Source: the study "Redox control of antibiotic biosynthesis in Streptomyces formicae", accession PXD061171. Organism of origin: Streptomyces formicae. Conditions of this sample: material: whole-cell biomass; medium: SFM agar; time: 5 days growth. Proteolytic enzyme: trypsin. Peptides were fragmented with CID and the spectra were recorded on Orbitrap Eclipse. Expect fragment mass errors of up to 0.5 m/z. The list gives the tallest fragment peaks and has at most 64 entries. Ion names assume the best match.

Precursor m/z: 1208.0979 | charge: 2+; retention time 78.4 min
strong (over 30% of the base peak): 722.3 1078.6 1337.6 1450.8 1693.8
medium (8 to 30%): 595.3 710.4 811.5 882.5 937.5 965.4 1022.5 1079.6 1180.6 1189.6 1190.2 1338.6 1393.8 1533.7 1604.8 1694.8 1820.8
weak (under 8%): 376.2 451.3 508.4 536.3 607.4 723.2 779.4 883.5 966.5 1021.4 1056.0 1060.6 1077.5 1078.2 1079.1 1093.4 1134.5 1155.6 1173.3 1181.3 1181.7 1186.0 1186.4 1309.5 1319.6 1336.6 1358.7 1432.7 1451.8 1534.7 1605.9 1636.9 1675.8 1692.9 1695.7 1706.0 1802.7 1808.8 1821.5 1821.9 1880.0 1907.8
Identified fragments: y1 +K[TMTpro] (451.3), y3 +SG (595.3), y4 +D (710.4), y5 +T (811.5), y6 +A (882.5), y8 +PV (1078.6), y10 +WE (1393.8), y11 +G (1450.8), y12 +W (1636.9), y13 +G (1693.8), y14 +D (1808.8), y15 +A (1880.0), b1 +[TMTpro]-A (376.2), b2 +C[Carbamidomethyl] (536.3), b3 +A (607.4), b4 +D (722.3), b5 +G (779.4), b6 +W (965.4), b7 +G (1022.5), b9 +WE (1337.6), b11 +PV (1533.7), b12 +A (1604.8), b14 +TD (1820.8), b15 +S (1907.8), y8-18 (1060.6), y9-18 (1189.6), y11-18 (1432.7), y13-18 (1675.8), b9-18 (1319.6), a6 (937.5), a8 (1180.6), a9 (1309.5), b4 iso1 (723.2), y6 iso1 (883.5), b6 iso1 (966.5), b9 iso1 (1338.6), y11 iso1 (1451.8), b11 iso1 (1534.7), b12 iso1 (1605.9), y13 iso1 (1694.8)
Candidate sequences:
  [TMTpro]-AC[Carbamidomethyl]ADGWGWEPVATDSGK[TMTpro]	0.99
PTMs: a TMTpro tag on the N-terminus, carbamidomethylation on C2 and a TMTpro tag on K17
Error: -0.4 ppm
Share of listed intensity explained: 87%
Cleavages seen: 14 of 16
Protein: Serine phosphatase RsbU, regulator of sigma subunit (KY5_4162, A0A291QBK4)
Location: 109-125
Protein's organism: Streptomyces formicae
Precursor neutral mass: 2414.181 Da
Order not fixed by the main ion series: W8-E9, P10-V11